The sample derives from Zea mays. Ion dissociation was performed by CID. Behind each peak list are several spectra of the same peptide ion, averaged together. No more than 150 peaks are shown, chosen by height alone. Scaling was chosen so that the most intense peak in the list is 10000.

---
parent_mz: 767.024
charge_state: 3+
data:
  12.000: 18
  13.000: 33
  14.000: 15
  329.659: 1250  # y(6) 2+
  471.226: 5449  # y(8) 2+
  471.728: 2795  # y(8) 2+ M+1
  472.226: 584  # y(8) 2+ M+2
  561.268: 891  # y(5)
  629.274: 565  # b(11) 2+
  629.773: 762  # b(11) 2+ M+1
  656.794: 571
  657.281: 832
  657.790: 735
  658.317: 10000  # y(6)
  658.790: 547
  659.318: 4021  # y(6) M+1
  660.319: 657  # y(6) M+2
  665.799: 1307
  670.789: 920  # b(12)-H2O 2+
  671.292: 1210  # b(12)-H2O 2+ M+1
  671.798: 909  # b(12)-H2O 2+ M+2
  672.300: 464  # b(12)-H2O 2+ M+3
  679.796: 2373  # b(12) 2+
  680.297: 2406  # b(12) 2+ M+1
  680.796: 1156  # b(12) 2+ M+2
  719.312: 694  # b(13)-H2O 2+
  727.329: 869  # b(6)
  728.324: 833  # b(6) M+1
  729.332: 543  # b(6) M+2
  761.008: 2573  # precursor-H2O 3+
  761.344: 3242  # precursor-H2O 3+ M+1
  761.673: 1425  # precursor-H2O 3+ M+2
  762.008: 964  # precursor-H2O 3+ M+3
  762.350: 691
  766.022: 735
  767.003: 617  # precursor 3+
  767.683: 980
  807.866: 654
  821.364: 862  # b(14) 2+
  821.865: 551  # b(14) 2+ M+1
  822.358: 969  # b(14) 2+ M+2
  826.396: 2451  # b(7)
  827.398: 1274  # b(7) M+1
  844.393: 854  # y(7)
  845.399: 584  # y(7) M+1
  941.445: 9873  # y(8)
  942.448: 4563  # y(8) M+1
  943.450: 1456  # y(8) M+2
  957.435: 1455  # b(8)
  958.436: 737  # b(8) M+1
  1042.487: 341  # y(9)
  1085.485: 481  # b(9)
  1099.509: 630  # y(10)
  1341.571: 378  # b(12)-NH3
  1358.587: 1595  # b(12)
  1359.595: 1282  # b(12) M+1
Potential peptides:
1) KPEEGWVMQDGTPWPGNNTR (99%)
Molecular formula: C100H147N29O32S
Intensity explained: 92%
Cleavages seen: 10 of 19
Residues the ladder does not order: K1-W6, G16-R20